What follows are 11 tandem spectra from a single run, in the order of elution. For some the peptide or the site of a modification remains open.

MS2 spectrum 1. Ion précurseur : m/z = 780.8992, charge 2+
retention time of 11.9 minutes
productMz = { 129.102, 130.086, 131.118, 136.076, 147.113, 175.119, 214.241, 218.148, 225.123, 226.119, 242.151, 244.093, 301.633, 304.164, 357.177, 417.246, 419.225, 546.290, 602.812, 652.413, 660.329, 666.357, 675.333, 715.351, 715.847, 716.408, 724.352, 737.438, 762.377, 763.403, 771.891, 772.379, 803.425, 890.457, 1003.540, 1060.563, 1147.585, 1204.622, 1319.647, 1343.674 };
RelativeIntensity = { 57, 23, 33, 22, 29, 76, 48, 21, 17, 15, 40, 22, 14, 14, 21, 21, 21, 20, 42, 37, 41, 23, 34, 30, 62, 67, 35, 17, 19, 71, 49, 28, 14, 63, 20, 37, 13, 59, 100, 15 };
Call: IQDGSGLSKEEIER
Confidence in the match: 0.99
Cleavages seen: 13 of 13
Fragment assignments:
- y1, 175.119
- b2-NH3, 225.123
- b2, 242.151
- int(QD), 244.093
- y2, 304.164
- b3, 357.177
- y3, 417.246
- y4, 546.290
- y11 2+, 602.812
- y12 2+, 660.329
- y5, 675.333
- y13-H2O 2+, 715.351
- y13-NH3 2+, 715.847
- y13 2+, 724.352
- parent-H2O 2+, 771.891
- parent-NH3 2+, 772.379
- y6, 803.425
- y7, 890.457
- y8, 1003.540
- y9, 1060.563
- y10, 1147.585
- y11, 1204.622
- y12, 1319.647

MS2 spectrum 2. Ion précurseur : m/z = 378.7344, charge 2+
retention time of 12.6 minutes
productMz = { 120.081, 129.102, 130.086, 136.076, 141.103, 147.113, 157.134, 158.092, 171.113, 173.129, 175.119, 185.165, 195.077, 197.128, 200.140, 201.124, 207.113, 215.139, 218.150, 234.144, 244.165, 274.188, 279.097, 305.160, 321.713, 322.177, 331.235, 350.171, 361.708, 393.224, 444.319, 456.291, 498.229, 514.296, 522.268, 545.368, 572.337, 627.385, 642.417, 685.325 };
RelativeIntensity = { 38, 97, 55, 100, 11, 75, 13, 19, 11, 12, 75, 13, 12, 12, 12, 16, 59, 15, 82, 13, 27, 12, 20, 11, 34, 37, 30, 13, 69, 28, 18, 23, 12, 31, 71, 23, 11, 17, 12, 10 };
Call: NPTLLAK
Confidence in the match: 0.95
Cleavages seen: 6 of 6
Fragment assignments:
- y1-H2O, 129.102
- y1-NH3, 130.086
- y1, 147.113
- b2-NH3, 195.077
- y2-H2O, 200.140
- y2-NH3, 201.124
- y2, 218.150
- y6 2+, 321.713
- y3, 331.235
- y4, 444.319
- y5, 545.368
- y6, 642.417

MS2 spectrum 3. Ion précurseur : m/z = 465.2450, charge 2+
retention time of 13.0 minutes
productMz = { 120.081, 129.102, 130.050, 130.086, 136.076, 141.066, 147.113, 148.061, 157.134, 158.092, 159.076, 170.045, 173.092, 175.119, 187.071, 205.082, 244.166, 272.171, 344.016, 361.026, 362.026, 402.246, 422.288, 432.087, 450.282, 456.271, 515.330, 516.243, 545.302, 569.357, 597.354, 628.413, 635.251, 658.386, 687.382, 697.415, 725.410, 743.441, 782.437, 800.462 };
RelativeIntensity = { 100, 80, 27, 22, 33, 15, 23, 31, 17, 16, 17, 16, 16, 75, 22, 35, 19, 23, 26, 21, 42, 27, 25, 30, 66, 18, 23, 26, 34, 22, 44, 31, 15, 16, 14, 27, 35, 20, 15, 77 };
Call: RPPVFQGE
Confidence in the match: 0.70
Fragment assignments:
- Imm-F, 120.081
- y1-H2O, 130.050
- y1, 148.061
- y2-H2O, 187.071
- y2, 205.082
- a4, 422.288
- b4, 450.282
- a5, 569.357
- b5, 597.354
- a6, 697.415
- b6, 725.410
- b7, 782.437
Another precursor seems to contribute: KGDLLLNR, 2+, precursor 464.78. Ions: y1 175.119, y3 402.246, y4 515.330, y5 628.413, y6 743.441, y7 800.462

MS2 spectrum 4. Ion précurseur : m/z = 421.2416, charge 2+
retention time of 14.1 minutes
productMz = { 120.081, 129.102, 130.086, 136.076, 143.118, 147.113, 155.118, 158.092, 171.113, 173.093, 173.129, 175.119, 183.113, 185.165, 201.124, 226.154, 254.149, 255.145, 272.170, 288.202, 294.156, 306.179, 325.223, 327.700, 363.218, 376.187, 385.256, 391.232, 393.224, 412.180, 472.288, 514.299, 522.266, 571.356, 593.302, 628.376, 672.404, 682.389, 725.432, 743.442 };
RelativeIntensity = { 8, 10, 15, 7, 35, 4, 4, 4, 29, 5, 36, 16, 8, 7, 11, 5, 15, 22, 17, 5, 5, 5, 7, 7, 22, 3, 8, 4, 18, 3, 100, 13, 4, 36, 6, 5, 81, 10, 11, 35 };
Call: VLDPEIR
Confidence in the match: 0.60
Fragment assignments:
- y1-NH3, 158.092
- y1, 175.119
- a2, 185.165
- y2, 288.202
- y4, 514.299
Another precursor seems to contribute: VATVSLPR, 2+, precursor 421.76. Ions: b2 171.113, y2 272.170, y3 385.256, y4 472.288, y5 571.356, y6 672.404, y7 743.442

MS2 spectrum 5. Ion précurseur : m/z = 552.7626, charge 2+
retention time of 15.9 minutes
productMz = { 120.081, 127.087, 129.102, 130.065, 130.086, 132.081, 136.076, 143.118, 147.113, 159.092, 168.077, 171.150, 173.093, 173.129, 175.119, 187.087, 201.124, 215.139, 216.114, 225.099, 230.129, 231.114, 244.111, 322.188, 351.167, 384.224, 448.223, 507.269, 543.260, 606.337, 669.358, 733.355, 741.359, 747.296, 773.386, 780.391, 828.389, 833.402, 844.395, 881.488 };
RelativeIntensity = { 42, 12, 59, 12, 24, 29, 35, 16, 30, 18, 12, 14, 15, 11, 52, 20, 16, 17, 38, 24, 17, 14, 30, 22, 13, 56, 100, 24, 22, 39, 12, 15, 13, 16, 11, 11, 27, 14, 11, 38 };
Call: GWQDGIPGM(ox)K
Confidence in the match: 0.80
Fragment assignments:
- y1-H2O, 129.102
- y1-NH3, 130.086
- y1, 147.113
- Imm-W, 159.092
- a2, 216.114
- b2, 244.111
- y3, 351.167
- y4-CH4SO, 384.224
- y4, 448.223
- y7-CH4SO, 669.358
- y7, 733.355
- y8-NH3, 844.395

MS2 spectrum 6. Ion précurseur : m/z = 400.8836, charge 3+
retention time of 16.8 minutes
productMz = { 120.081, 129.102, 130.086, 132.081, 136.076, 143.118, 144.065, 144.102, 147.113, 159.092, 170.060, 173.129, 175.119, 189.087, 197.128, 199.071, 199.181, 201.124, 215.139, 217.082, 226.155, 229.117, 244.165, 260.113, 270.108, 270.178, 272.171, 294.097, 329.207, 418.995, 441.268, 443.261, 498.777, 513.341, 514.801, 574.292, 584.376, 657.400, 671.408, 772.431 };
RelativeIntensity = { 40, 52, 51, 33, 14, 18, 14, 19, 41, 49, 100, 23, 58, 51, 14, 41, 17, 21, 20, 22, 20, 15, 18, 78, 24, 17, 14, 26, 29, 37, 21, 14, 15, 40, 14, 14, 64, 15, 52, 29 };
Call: WELDGRPLSK
Confidence in the match: 0.90
Cleavages seen: 4 of 9
Fragment assignments:
- y1-H2O, 129.102
- y1-NH3, 130.086
- y1, 147.113
- Imm-W, 159.092
- y6 2+, 329.207
- y8 2+, 443.261
- y9-H2O 2+, 498.777
- y6, 657.400
- y7, 772.431

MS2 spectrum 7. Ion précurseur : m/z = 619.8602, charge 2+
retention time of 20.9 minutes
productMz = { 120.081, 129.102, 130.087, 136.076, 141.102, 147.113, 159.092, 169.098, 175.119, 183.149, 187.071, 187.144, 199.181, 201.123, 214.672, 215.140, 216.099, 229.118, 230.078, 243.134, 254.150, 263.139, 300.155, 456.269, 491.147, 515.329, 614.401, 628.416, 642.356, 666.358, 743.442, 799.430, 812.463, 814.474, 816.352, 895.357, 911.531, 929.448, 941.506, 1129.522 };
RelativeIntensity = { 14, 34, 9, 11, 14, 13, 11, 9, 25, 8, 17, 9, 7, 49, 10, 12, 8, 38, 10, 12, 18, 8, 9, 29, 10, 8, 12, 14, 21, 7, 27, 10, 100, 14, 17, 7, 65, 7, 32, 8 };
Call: DIVPADAGVIIR
Confidence in the match: 0.98
Cleavages seen: 6 of 11
Fragment assignments:
- y1, 175.119
- a2, 201.123
- b2, 229.118
- y9 2+, 456.269
- y6, 628.416
- y7, 743.442
- y8, 814.474
- y9, 911.531

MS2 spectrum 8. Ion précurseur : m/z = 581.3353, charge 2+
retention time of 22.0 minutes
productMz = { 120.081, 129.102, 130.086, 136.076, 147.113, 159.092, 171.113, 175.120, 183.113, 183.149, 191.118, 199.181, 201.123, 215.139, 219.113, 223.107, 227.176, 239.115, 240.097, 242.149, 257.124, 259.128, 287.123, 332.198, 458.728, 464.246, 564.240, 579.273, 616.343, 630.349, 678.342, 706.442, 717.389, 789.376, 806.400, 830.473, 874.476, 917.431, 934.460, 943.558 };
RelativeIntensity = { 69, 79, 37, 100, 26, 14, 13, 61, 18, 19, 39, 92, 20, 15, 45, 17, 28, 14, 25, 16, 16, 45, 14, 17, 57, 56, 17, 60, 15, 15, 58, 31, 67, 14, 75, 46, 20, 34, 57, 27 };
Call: AFLITNVVER
Confidence in the match: 0.90
Cleavages seen: 5 of 9
Fragment assignments:
- Imm-F, 120.081
- y1, 175.120
- a2, 191.118
- b2, 219.113
- b3, 332.198
- y5, 616.343
- y6, 717.389
- y7, 830.473
- y8, 943.558

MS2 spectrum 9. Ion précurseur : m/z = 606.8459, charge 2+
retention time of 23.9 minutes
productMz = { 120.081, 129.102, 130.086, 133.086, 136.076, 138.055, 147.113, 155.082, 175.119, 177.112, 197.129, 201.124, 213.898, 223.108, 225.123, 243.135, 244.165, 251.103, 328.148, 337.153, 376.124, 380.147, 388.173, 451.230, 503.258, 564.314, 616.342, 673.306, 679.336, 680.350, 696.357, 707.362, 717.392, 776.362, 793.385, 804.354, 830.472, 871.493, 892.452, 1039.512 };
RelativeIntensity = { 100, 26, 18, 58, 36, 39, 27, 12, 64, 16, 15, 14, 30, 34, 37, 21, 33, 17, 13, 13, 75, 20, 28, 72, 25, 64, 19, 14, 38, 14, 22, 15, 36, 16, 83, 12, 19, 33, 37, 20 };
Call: (ac)-SLVTEAINVPK
Confidence in the match: 0.70
Fragment assignments:
- y1-H2O, 129.102
- y1-NH3, 130.086
- y1, 147.113
- b2-H2O, 225.123
- b2, 243.135
- y2, 244.165
- y8, 871.493

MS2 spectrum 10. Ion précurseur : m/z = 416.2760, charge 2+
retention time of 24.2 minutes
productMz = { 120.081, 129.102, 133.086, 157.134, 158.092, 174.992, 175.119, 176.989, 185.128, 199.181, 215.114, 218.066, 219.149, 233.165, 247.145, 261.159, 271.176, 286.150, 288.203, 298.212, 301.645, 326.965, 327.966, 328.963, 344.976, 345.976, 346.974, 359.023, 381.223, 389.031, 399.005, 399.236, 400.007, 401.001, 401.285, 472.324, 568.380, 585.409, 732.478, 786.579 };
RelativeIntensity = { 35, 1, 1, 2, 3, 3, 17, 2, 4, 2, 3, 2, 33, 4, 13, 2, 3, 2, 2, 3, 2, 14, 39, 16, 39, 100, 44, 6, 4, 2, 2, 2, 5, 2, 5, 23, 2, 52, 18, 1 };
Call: VFLALLR
Confidence in the match: 0.98
Cleavages seen: 6 of 6
Fragment assignments:
- Imm-F, 120.081
- y1-NH3, 158.092
- y1, 175.119
- a2, 219.149
- b2, 247.145
- y2-NH3, 271.176
- y2, 288.203
- int(LAL), 298.212
- y3, 401.285
- y4, 472.324
- y5-NH3, 568.380
- y5, 585.409
- y6, 732.478

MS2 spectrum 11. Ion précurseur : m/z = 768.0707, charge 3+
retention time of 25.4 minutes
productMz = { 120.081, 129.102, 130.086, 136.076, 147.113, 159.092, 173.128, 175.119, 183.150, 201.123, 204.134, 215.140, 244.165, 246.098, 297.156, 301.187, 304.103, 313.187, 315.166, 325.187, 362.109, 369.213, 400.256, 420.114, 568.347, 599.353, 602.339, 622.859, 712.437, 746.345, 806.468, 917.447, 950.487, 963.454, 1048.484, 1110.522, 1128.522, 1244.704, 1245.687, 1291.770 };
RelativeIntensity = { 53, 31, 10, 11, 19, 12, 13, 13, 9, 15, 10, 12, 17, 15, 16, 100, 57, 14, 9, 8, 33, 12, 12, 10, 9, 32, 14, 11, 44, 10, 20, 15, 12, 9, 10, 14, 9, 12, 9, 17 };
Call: EGGVTVVHDSFFDTVLAQVPGK
Confidence in the match: 0.90
Cleavages seen: 8 of 21
Fragment assignments:
- Imm-F, 120.081
- y1-H2O, 129.102
- y1-NH3, 130.086
- y1, 147.113
- int(VT-CO), 173.128
- int(VT), 201.123
- y2, 204.134
- y3, 301.187
- int(LAQ), 313.187
- int(GGVT), 315.166
- int(QVP), 325.187
- y4, 400.256
- y6, 599.353
- y7, 712.437
- b14 2+, 746.345
- b10-H2O, 963.454
- b11-H2O, 1110.522
- b11, 1128.522

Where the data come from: The digesting enzyme was trypsin. Setup: Q Exactive HF, HCD.